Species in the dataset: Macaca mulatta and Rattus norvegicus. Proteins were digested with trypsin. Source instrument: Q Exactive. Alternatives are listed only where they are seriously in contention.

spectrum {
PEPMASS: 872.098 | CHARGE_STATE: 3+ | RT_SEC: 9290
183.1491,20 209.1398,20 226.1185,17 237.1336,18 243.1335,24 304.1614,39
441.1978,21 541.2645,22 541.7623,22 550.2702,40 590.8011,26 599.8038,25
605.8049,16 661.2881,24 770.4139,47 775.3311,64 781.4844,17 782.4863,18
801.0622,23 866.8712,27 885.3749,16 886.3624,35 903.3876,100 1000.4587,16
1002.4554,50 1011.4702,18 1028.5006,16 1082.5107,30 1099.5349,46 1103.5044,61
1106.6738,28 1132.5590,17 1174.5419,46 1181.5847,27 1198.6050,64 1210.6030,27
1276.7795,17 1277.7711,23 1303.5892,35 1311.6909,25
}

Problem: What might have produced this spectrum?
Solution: QTDDLRGEIAVLEATVQNNQDER (high, 99%)

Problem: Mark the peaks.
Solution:
ion	m/z
internal EI	243.13
y2	304.16
b10-H2O(2+)	541.26
b10-NH3(2+)	541.76
b10(2+)	550.27
b11-H2O(2+)	590.80
b11(2+)	599.80
y5	661.29
y6	775.33
y7-H2O	885.37
y7-NH3	886.36
y7	903.39
y8	1002.46
b9-NH3	1011.47
b9	1028.50
b10-NH3	1082.51
b10	1099.53
y9	1103.50
y10	1174.54
b11-NH3	1181.58
b11	1198.61
y11	1303.59
b12	1311.69

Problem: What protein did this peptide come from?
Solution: Early endosome antigen 1 (EEA1, A0A5F7ZEM7, Macaca mulatta), residues 1312 to 1334; it is shared, with other genes numbering 2.

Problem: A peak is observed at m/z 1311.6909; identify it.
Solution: m/z 1311.6909 represents b12, namely the first 12 residues (QTDDLRGEIAVL), charge 1+.

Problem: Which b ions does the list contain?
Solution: b9, b10, b11 and b12.